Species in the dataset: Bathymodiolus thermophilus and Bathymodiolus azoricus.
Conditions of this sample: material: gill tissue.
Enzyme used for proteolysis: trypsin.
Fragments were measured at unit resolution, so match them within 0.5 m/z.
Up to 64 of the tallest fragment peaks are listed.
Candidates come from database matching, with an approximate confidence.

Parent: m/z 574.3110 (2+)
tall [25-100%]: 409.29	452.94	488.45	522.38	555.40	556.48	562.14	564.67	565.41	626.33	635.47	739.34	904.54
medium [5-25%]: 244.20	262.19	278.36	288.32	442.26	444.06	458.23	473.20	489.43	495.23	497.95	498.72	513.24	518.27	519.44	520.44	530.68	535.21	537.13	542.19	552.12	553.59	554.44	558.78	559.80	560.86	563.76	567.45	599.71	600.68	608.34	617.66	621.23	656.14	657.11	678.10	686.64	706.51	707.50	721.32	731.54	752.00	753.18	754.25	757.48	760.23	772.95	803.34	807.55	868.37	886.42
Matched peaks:
y2	262.19
y3	409.29
b5	442.26
y8++	452.94
y9++	488.45
b6-H2O	495.23
b6	513.24
y4	522.38
prec-H2O++	565.41
b7-H2O	608.34
b7	626.33
y5	635.47
y6	706.51
y6 isotope	707.50
b8	739.34
y7	807.55
b9	886.42
y8	904.54
Match: GDAPTALIFSR (confident)
PTMs: none; Monoisotopic mass: 1146.6033 Da; Bond coverage: 8 of 10; Precursor neutral mass: 1146.607 Da